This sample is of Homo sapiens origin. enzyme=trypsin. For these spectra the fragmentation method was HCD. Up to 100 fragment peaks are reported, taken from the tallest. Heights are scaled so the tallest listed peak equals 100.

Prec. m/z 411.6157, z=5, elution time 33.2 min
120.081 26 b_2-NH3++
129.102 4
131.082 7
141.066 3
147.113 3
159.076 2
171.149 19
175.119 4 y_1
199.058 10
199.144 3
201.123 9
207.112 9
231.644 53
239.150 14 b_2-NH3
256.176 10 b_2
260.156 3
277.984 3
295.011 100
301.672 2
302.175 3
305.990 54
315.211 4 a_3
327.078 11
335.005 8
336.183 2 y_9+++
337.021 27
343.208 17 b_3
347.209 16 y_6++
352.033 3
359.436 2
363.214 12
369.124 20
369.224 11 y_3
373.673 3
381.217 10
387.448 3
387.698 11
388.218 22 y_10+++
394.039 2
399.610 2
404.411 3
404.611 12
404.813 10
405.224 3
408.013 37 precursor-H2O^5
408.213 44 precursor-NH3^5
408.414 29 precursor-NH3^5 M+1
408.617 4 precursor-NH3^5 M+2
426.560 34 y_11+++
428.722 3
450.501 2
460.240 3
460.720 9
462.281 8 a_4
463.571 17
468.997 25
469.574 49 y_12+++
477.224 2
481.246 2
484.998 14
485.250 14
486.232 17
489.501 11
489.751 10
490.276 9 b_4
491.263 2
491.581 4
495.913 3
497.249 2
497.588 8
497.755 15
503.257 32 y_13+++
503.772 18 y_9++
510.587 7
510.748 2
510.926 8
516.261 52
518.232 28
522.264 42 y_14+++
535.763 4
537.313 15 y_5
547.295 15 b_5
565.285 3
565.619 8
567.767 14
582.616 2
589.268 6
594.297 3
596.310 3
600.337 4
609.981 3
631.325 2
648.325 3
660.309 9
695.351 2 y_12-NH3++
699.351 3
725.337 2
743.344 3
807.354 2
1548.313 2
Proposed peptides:
1) VRSFGTEDRPTDRPAPPR (confidence 0.99)
Monoisotopic mass: 2053.0453 Da | Precursor error: -1.6 ppm | Taxon: Homo sapiens | Measured neutral mass: 2053.042 Da | Order not fixed by the main ion series: V1-R2, P10-D12, P14-A15